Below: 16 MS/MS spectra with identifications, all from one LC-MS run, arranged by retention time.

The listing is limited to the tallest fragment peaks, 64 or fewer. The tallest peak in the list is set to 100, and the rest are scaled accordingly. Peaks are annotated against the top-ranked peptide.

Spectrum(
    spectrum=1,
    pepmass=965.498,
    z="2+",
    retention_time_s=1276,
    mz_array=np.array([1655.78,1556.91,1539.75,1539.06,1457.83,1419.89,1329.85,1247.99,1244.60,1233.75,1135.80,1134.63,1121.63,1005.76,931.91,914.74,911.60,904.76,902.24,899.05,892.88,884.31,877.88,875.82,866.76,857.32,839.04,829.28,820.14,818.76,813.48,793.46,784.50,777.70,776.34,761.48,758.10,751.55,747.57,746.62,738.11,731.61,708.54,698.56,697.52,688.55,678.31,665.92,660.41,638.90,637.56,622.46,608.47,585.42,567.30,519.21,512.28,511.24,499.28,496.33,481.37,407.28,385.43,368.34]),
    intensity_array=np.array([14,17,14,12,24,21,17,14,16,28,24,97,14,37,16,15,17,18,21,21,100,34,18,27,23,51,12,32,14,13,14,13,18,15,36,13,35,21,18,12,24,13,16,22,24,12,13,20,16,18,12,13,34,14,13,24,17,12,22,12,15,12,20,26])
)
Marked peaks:
511.24: y4
776.34: y6 +HQ
904.76: y7 +Q
1005.76: y8 +T
1134.63: y9 +E
1233.75: y10 +V
738.11: y12 2+ +QL
697.52: b6
1419.89: b12
1556.91: b13 +H
1655.78: b14 +V
892.88: b15 2+ +Q
622.46: y5-NH3
608.47: y10-H2O 2+
1329.85: y11-NH3
1457.83: y12-NH3
857.32: y14-H2O 2+
567.30: b5-NH3
1135.80: y9 isotope
Candidates:
- AQQQQLVETQHQHVQK 99%
PTMs: none; Calculated monoisotopic mass: 1928.9817 Da; Share of listed intensity explained: 43%; Source protein: Ataxin-2 homolog (Atx2, Q8SWR8)

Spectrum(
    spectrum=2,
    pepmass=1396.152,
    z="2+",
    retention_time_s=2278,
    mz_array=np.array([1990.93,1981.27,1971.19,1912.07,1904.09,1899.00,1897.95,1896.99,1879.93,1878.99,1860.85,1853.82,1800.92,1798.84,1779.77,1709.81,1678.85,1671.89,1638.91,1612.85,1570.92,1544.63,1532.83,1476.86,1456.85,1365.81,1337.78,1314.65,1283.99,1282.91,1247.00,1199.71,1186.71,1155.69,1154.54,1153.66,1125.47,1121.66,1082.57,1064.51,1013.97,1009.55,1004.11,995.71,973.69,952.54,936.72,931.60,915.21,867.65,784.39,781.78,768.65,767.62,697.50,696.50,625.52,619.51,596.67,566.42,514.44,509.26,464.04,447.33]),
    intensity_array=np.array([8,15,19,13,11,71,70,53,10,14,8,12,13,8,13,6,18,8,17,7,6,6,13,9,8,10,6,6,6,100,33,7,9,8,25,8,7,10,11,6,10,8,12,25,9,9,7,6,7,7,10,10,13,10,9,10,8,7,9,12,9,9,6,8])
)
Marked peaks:
995.71: y9
1082.57: y10 +S
1153.66: y11 +A
1282.91: y12 +E
1896.99: y18
1247.00: y24 2+
696.50: b7
767.62: b8 +A
1121.66: b11 +KPE
1337.78: b13 +SE
1638.91: b16 +ATE
1709.81: b17 +A
447.33: y4-NH3
1064.51: y10-H2O
1365.81: y13-H2O
1878.99: y18-H2O
1004.11: y19-H2O 2+
867.65: a9
1283.99: y12 isotope
1879.93: y18-H2O isotope
Candidates:
- VEAPAEVAKPESEATEASETAETSTEK 90%
PTMs: none; Calculated monoisotopic mass: 2790.2931 Da; Share of listed intensity explained: 40%; Source protein: GM15464p (CG30122-RB, C7LAA5)

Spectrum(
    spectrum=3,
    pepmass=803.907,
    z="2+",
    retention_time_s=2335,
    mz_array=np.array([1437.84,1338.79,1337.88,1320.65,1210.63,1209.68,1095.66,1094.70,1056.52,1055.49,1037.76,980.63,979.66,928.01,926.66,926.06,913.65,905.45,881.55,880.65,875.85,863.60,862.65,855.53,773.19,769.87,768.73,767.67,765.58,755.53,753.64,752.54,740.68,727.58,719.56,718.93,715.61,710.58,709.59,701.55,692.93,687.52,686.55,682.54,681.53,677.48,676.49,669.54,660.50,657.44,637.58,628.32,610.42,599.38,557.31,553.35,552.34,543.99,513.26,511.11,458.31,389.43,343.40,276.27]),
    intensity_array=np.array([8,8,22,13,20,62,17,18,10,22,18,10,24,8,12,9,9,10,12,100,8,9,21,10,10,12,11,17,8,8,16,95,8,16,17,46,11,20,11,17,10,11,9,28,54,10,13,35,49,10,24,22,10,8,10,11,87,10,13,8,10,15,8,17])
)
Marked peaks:
276.27: y2 +TR
389.43: y3 +I
552.34: y4 +Y
681.53: y5 +E
752.54: y6 +A
880.65: y7 +Q
979.66: y8 +V
1094.70: y9 +D
1209.68: y10 +D
1337.88: y11 +Q
669.54: y11 2+
718.93: y12 2+ +V
513.26: b5
628.32: b6 +D
727.58: b7 +V
855.53: b8 +Q
926.66: b9 +A
1055.49: b10 +E
862.65: y7-H2O
1320.65: y11-NH3
660.50: y11-H2O 2+
610.42: b6-H2O
709.59: b7-H2O
1037.76: b10-H2O
553.35: y4 isotope
682.54: y5 isotope
753.64: y6 isotope
863.60: y7-H2O isotope
881.55: y7 isotope
980.63: y8 isotope
1056.52: b10 isotope
1210.63: y10 isotope
1338.79: y11 isotope
Candidates:
- AVVQDDVQAEYITR 99%
PTMs: none; Calculated monoisotopic mass: 1605.7999 Da; Share of listed intensity explained: 72%; Source protein: Polychaetoid, isoform O (pyd, A0A0B4K6Y7)

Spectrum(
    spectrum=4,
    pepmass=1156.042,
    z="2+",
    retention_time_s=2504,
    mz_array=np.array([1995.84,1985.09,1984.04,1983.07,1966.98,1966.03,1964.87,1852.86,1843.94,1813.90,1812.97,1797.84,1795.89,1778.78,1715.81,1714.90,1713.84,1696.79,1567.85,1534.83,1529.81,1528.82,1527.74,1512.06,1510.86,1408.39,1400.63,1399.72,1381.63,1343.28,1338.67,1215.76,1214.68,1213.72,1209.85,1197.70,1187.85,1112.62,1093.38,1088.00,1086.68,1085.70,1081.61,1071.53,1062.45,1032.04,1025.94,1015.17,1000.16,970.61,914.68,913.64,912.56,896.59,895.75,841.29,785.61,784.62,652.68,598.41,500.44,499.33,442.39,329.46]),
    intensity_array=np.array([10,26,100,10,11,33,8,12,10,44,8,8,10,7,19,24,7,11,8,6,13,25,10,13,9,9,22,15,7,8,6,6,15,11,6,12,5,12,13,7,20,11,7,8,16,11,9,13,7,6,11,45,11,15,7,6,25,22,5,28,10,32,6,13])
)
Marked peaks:
329.46: y3 +PGR
499.33: y5 +GI
913.64: y9
1085.70: y11 +GD
1213.72: y12 +Q
1399.72: y14 +GE
912.56: b9
1812.97: b18
1983.07: b20 +GI
896.59: y9-NH3
1081.61: b11-NH3
1209.85: b12-NH3
1567.85: b16-NH3
1795.89: b18-NH3
1852.86: b19-NH3
1964.87: b20-H2O
1966.03: b20-NH3
598.41: b6 or y6
784.62: y8 or b8
1510.86: y15-NH3 or b15-NH3
1527.74: y15 or b15
1696.79: b17-NH3 or y17-NH3
500.44: y5 isotope
914.68: y9 isotope
1966.98: b20-NH3 isotope
Candidates:
- GLIGEQGEQGEQGDEGEVGIPGR 99%
PTMs: none; Calculated monoisotopic mass: 2310.0724 Da; Share of listed intensity explained: 39%; Source protein: Viking, isoform A (vkg, Q9VMV5)

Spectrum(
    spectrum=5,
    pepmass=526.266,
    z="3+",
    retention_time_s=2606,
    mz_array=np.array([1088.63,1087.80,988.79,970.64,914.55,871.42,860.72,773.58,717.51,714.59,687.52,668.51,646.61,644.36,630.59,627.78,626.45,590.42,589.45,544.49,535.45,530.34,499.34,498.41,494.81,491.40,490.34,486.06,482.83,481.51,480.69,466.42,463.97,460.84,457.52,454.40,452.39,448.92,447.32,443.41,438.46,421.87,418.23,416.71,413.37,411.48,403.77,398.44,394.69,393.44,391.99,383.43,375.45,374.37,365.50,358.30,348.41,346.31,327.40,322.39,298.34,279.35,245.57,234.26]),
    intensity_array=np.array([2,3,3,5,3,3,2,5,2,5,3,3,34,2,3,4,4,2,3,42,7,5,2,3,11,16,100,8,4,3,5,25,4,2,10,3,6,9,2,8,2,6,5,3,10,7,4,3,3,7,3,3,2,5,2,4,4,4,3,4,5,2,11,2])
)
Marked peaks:
322.39: y2 +FR
393.44: y3 +A
490.34: y4 +P
245.57: y4 2+
646.61: y6 +GV
717.51: y7 +A
644.36: b5
773.58: b6 +E
466.42: b8 2+ +SA
494.81: b9 2+ +G
1087.80: b10 +V
544.49: b10 2+
626.45: b5-H2O
457.52: b8-H2O 2+
491.40: y4 isotope
1088.63: b10 isotope
Candidates:
- ENRPFESAGVPAFR 99%
PTMs: none; Calculated monoisotopic mass: 1575.7794 Da; Share of listed intensity explained: 59%

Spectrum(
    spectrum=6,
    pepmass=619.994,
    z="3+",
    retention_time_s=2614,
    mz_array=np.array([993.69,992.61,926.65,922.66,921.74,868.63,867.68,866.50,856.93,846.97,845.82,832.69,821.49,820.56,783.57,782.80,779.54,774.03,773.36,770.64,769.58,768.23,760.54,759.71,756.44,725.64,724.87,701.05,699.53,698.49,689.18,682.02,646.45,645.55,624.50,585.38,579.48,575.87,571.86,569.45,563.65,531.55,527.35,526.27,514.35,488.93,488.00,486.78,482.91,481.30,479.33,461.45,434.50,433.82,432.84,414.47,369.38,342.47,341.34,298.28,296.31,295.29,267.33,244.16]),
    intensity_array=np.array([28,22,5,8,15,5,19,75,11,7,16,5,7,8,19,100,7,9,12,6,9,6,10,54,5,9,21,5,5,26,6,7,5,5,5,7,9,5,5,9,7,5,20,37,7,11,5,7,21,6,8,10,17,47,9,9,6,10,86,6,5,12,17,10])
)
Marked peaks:
244.16: y2 +PK
341.34: y3 +P
569.45: y5 +LD
698.49: y6 +E
769.58: y7 +A
866.50: y8 +P
433.82: y8 2+
682.02: y13 2+
782.80: y15 2+ +NS
295.29: b2 +FF
624.50: b5 +NSK
820.56: b7 +PV
461.45: b8 2+ +T
992.61: b9 +A
645.55: b12 2+ +PAE
759.71: b14 2+ +LD
856.93: b16 2+ +PP
479.33: b4-NH3
267.33: a2
699.53: y6 isotope
867.68: y8 isotope
Candidates:
- FFNSKPVTAPAELDPPK 99%
PTMs: none; Calculated monoisotopic mass: 1856.9672 Da; Share of listed intensity explained: 56%; Source protein: Period circadian protein (per, P07663)

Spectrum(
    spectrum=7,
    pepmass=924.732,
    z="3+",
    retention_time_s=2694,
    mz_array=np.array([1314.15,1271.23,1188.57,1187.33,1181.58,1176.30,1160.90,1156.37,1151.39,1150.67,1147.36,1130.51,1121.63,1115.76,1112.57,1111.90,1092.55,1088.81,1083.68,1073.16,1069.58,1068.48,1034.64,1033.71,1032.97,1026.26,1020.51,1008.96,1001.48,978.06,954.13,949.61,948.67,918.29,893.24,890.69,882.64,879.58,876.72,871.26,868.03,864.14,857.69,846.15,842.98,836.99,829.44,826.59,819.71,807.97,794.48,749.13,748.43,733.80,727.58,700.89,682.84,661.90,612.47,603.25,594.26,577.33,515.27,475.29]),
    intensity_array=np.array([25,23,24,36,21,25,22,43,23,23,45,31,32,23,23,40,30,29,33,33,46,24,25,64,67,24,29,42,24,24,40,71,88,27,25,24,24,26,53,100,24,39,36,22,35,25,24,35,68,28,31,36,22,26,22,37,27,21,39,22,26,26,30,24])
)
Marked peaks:
819.71: y7
948.67: y8 +E
871.26: y16 2+
1156.37: y22 2+
1176.30: b24-H2O 2+
Candidates:
- TSVSSAGDDVLGGSC(cam)SSWAEQTDAEQK 90%
PTMs: carbamidomethylation on C15; Calculated monoisotopic mass: 2771.1828 Da; Share of listed intensity explained: 15%; Source protein: LP18708p (nocte, Q9W2U7)

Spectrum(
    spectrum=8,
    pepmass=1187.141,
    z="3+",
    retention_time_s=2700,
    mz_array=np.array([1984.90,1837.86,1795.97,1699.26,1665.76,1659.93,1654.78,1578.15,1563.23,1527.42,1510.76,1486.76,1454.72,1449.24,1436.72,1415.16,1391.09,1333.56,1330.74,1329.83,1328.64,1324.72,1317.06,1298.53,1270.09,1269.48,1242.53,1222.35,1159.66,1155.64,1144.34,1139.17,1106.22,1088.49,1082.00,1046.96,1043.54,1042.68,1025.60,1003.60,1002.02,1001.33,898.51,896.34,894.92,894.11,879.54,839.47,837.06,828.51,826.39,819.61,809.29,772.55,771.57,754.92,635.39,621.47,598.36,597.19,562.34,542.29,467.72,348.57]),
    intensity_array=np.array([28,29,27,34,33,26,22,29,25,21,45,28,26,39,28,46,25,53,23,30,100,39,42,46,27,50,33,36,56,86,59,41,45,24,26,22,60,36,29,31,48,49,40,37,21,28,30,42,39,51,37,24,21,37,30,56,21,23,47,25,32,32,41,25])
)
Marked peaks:
635.39: y7
839.47: y9 +GF
896.34: y10 +G
1043.54: y11 +F
1328.64: y15
1486.76: y17 +SA
772.55: y18 2+ +G
894.11: y20 2+ +DQ
1001.33: y22 2+ +SQ
1269.48: y27 2+
542.29: b5
1025.60: y11-H2O
1654.78: y19-NH3
1984.90: y22-NH3
1329.83: y15 isotope
Candidates:
- NPQSDFGNYGNSYNSQDQGSAGGGNFGGFGDDSGGK 90%
PTMs: none; Calculated monoisotopic mass: 3558.4217 Da; Share of listed intensity explained: 25%

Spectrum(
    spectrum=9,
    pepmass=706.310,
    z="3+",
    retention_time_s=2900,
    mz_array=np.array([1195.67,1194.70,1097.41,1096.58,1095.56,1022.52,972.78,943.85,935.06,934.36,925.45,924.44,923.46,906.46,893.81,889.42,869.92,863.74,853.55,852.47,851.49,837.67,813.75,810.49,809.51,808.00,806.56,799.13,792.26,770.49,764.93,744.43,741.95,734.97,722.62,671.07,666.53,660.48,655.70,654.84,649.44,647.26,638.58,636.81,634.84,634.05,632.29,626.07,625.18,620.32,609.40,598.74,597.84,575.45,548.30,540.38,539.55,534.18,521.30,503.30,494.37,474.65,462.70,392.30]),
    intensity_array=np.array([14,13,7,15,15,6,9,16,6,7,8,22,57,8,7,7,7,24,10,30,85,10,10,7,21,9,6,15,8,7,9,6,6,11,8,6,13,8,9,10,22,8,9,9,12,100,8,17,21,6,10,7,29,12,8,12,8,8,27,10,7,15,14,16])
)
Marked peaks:
392.30: y3 +C(cam)GR
521.30: y4 +E
649.44: y5 +Q
809.51: y6 +C(cam)
923.46: y7 +N
1022.52: y8 +V
634.05: y10 2+ +PF
609.40: b5
851.49: b7 +LE
1095.56: b9 +PF
548.30: b9 2+
1194.70: b10 +V
597.84: b10 2+
654.84: b11 2+ +N
734.97: b12 2+ +C(cam)
799.13: b13 2+ +Q
863.74: b14 2+ +E
632.29: y5-NH3
906.46: y7-NH3
539.55: b9-H2O 2+
852.47: b7 isotope
924.44: y7 isotope
Candidates:
- NDHLELEPFVNC(cam)QEC(cam)GR 99%
PTMs: carbamidomethylation on C12 and carbamidomethylation on C15; Calculated monoisotopic mass: 2115.9102 Da; Share of listed intensity explained: 58%; Source protein: histone acetyltransferase (nej, M9MS40)

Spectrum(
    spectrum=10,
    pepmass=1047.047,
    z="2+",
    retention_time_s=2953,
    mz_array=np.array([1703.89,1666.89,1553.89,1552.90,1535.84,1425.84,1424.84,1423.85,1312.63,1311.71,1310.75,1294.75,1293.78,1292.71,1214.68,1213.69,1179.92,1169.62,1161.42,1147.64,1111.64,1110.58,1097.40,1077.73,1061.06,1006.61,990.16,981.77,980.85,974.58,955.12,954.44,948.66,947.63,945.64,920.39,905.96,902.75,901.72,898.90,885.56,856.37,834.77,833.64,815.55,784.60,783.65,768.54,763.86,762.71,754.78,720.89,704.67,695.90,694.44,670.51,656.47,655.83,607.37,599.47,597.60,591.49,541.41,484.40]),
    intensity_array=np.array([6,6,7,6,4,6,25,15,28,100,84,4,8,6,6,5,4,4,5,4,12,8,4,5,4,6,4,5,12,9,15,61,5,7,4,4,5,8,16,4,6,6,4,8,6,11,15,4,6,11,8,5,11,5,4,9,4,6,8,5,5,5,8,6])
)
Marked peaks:
591.49: y5
704.67: y6 +L
833.64: y7 +E
947.63: y8 +N
1213.69: y10 +HE
607.37: y10 2+
1310.75: y11 +P
1423.85: y12 +L
1552.90: y13 +E
954.44: y16 2+ +LKL
541.41: b5
670.51: b6 +E
783.65: b7 +L
815.55: y7-H2O
1292.71: y11-H2O
1293.78: y11-NH3
1535.84: y13-NH3
834.77: y7 isotope
948.66: y8 isotope
1294.75: y11-NH3 isotope
1553.89: y13 isotope
Candidates:
- ADLKLELPHENELTVSER 99%
PTMs: none; Calculated monoisotopic mass: 2092.0800 Da; Share of listed intensity explained: 41%; Source protein: Period circadian protein (per, P07663)

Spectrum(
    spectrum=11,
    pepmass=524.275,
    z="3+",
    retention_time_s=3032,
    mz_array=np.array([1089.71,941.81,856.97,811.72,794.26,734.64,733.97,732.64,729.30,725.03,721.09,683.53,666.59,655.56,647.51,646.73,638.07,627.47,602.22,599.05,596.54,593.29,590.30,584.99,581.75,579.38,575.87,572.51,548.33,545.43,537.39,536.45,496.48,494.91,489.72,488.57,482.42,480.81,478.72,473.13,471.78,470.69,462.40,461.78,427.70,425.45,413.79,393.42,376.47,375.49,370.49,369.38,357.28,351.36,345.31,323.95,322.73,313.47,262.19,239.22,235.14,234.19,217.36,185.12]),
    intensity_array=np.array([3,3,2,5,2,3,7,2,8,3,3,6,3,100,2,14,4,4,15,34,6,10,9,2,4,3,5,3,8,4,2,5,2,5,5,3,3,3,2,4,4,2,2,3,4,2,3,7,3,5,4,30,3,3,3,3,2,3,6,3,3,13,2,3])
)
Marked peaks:
369.38: y3 +PPR
482.42: y4 +L
596.54: y5 +N
683.53: y6 +S
811.72: y7 +Q
548.33: y9 2+ +HF
599.05: y10 2+ +T
655.56: y11 2+ +L
262.19: b2 +NF
375.49: b3 +L
488.57: b8 2+
1089.71: b9 +N
545.43: b9 2+
602.22: b10 2+ +L
646.73: y11-H2O 2+
234.19: a2
590.30: y10-H2O 2+ or y10-NH3 2+
593.29: b10-H2O 2+ or b10-NH3 2+
370.49: y3 isotope
Candidates:
- NFLTHFQSNLPPR 99%
PTMs: none; Calculated monoisotopic mass: 1569.8052 Da; Share of listed intensity explained: 65%; Source protein: LP18708p (nocte, Q9W2U7)

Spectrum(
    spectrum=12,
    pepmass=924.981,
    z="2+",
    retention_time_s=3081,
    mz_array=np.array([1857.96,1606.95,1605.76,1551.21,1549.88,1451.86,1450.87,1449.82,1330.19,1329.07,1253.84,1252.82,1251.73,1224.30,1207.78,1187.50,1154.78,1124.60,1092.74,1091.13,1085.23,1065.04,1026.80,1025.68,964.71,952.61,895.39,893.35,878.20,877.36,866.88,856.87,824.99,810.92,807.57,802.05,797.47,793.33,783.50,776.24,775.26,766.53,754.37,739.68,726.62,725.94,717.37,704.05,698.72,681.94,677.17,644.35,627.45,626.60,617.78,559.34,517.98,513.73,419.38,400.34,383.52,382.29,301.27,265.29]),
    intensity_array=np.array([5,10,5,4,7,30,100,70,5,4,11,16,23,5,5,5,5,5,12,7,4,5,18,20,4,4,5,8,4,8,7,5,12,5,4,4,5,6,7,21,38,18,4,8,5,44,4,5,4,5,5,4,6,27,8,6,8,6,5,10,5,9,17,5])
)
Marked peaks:
1025.68: y9
1154.78: y10 +E
1251.73: y11 +P
626.60: y11 2+
677.17: y12 2+ +T
1449.82: y13 +P
775.26: y14 2+ +V
301.27: b3 +NSV
400.34: b4 +V
1605.76: b15
382.29: b4-H2O
807.57: b8-NH3
1252.82: y11 isotope
Candidates:
- NSVVPTPEPEIEAEIPK 90%
PTMs: none; Calculated monoisotopic mass: 1847.9517 Da; Share of listed intensity explained: 33%; Source protein: Uncharacterized protein, isoform C (Dmel\CG4297, Q9VPQ4)

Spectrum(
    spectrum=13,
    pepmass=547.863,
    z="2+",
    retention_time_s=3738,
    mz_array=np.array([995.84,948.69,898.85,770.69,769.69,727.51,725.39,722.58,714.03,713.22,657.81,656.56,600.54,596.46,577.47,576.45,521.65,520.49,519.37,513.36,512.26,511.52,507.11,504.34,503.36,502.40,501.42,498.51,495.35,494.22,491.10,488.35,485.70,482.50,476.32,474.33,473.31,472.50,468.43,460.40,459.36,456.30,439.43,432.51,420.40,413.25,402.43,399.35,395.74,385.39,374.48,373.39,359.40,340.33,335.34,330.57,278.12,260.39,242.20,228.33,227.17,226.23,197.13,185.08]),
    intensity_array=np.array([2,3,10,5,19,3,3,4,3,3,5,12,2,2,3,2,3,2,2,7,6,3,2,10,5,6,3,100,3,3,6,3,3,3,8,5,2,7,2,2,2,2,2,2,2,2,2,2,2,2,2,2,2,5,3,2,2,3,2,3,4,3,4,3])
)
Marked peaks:
260.39: y2 +IK
373.39: y3 +I
472.50: y4 +V
656.56: y6 +AL
769.69: y7 +I
898.85: y8 +E
995.84: y9 +P
498.51: y9 2+
439.43: b4
722.58: b7 +ALV
948.69: b9 +II
473.31: y4 isotope
770.69: y7 isotope
Candidates:
- VPEIALVIIK 99%
PTMs: none; Calculated monoisotopic mass: 1093.7111 Da; Share of listed intensity explained: 50%; Source protein: 5'-3' exoribonuclease 1 (pcm, Q9XZU2)

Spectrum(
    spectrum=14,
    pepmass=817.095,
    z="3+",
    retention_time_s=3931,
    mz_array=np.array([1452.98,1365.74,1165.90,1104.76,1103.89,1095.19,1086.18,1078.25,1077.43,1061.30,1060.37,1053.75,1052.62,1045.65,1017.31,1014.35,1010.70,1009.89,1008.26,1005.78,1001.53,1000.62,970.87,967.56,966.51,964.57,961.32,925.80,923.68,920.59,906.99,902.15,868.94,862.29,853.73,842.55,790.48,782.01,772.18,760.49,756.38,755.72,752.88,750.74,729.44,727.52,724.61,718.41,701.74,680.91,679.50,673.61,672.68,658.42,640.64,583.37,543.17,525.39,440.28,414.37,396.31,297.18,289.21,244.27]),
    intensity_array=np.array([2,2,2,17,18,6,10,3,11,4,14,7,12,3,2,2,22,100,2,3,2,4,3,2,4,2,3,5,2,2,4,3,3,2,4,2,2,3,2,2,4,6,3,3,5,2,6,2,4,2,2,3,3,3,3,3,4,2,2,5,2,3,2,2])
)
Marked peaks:
658.42: y5
729.44: y6 +A
1052.62: y9 +PIL
1365.74: y12 +AEL
1452.98: y13 +S
755.72: y14 2+ +G
925.80: y17 2+ +QVL
961.32: y18 2+ +A
1009.89: y19 2+ +P
1060.37: y20 2+ +T
1103.89: y21 2+ +S
244.27: b3 +SGV
1053.75: y9 isotope
Candidates:
- SGVSTPAQVLGSAELPILADHVC(cam)K 99%
PTMs: carbamidomethylation on C23; Calculated monoisotopic mass: 2448.2683 Da; Share of listed intensity explained: 49%; Source protein: Tequila, isoform G (teq, Q9VSU2)

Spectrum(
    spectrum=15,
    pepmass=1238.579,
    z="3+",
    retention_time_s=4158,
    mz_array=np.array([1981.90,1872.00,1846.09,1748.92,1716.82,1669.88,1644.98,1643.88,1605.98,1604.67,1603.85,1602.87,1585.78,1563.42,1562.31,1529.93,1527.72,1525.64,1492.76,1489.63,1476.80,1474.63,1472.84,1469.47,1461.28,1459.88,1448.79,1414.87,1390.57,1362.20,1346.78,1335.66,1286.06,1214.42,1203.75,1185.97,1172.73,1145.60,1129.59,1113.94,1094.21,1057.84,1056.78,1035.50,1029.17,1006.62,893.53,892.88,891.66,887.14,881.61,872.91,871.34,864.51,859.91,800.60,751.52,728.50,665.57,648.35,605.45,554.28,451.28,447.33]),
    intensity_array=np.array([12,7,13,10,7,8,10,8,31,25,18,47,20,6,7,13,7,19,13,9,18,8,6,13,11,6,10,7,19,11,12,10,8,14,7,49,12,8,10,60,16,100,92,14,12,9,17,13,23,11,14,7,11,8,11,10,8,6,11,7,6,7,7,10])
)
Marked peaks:
665.57: y5
891.66: y7 +LI
1006.62: y8 +D
1474.63: y12
1716.82: y14 +NQ
1057.84: b10
1390.57: b13 +ADF
1489.63: b14 +V
1525.64: b28 2+
648.35: y5-NH3
1472.84: b14-NH3
1459.88: b27-H2O 2+
1056.78: y18 2+ or b20 2+
1602.87: y13 or b15
Candidates:
- DKPDAAENESADFVLPAVQNQEIPEDLIC(cam)GIC(cam)R 90%
PTMs: carbamidomethylation on C29 and carbamidomethylation on C32; Calculated monoisotopic mass: 3712.7349 Da; Share of listed intensity explained: 36%; Source protein: Something that sticks like glue, isoform A (snama, Q9XZ21)

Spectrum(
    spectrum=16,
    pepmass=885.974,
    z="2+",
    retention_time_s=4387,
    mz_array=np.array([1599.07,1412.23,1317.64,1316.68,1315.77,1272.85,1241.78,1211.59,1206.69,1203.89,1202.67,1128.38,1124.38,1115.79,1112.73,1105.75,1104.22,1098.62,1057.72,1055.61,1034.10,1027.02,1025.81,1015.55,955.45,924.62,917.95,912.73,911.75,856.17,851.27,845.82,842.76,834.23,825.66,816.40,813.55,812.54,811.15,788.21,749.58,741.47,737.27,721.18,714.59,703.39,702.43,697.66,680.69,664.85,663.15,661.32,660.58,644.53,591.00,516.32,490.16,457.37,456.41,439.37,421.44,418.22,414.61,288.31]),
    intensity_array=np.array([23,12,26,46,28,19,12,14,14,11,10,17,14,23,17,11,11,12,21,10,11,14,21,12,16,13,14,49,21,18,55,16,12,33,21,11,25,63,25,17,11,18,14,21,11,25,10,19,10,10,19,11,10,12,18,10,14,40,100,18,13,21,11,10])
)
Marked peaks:
288.31: y2 +IR
456.41: y4 +PA
697.66: y6 +QI
812.54: y7 +D
911.75: y8 +V
842.76: y15 2+
418.22: b4
1202.67: b11
1315.77: b12 +I
439.37: y4-NH3
457.37: y4 isotope
813.55: y7 isotope
Candidates:
- SLC(cam)GLESLVDQIPAIR 99%
PTMs: carbamidomethylation on C3; Calculated monoisotopic mass: 1769.9346 Da; Share of listed intensity explained: 29%; Source protein: G/T mismatch-specific thymine DNA glycosylase (Tdg, Q9V4D8)

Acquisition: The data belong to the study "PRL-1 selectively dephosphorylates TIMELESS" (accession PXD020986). Organism(s): Drosophila melanogaster. tagged TIM or PER with kinases, plus PRL-1 or PRL-1 dsRNA. Recorded for this sample: strain: S2; material: cells, immunoprecipitated gel band. Digestion of the proteins employed trypsin. Note that the data were acquired on LTQ Orbitrap Elite with CID fragmentation. Fragments were measured at unit resolution, so match them within 0.5 m/z.